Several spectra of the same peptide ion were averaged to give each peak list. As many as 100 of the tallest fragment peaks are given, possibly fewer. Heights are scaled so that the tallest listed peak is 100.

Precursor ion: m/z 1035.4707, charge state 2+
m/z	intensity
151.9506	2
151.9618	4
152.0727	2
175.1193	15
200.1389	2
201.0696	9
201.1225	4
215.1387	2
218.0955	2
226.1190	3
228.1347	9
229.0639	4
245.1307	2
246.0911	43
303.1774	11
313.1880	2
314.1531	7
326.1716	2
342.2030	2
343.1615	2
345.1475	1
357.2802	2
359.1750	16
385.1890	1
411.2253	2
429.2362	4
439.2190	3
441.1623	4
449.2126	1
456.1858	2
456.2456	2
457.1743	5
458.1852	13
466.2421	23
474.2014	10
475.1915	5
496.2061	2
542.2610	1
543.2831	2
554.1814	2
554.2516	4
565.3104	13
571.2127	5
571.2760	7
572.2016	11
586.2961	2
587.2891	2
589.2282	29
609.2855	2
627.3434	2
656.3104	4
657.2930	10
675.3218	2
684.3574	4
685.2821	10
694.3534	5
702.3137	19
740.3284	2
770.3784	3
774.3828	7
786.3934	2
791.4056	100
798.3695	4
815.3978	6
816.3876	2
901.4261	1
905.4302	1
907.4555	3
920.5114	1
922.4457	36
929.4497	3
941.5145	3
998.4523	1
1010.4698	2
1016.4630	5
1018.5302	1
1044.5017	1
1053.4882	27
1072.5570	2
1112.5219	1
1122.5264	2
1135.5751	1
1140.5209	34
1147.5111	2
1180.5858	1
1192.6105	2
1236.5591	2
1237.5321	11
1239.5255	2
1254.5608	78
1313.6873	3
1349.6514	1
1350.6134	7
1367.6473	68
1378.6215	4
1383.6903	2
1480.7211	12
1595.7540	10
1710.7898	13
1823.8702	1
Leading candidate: MN(deam)LDDIINSMMPEVYQR
Assignment confidence: confident
Chemical formula: C87H140N22O30S3; Share of listed intensity explained: 64%; Protein's organism: Escherichia coli; Residues the ladder does not order: M1-N2
Fragment matches:
| m/z | ion |
|---|---|
| 175.1193 | y(1) |
| 200.1389 | int IN-CO |
| 228.1347 | int IN |
| 229.0639 | b(2)-H2O |
| 303.1774 | y(2) |
| 326.1716 | int PEV |
| 342.2030 | int DII |
| 449.2126 | y(3)-NH3 |
| 456.2456 | int DIIN |
| 457.1743 | b(4)-H2O |
| 466.2421 | y(3) |
| 475.1915 | b(4) |
| 565.3104 | y(4) |
| 572.2016 | b(5)-H2O |
| 675.3218 | y(11)-H2O^2+ |
| 685.2821 | b(6)-H2O |
| 694.3534 | y(5) |
| 774.3828 | y(6)-NH3 |
| 791.4056 | y(6) |
| 816.3876 | b(7) |
| 922.4457 | y(7) |
| 1053.4882 | y(8) |
| 1140.5209 | y(9) |
| 1236.5591 | y(10)-H2O |
| 1237.5321 | y(10)-NH3 |
| 1254.5608 | y(10) |
| 1350.6134 | y(11)-NH3 |
| 1367.6473 | y(11) |
| 1480.7211 | y(12) |
| 1595.7540 | y(13) |
| 1710.7898 | y(14) |
| 1823.8702 | y(15) |

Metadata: Derived from Escherichia coli. For these spectra the fragmentation method was HCD.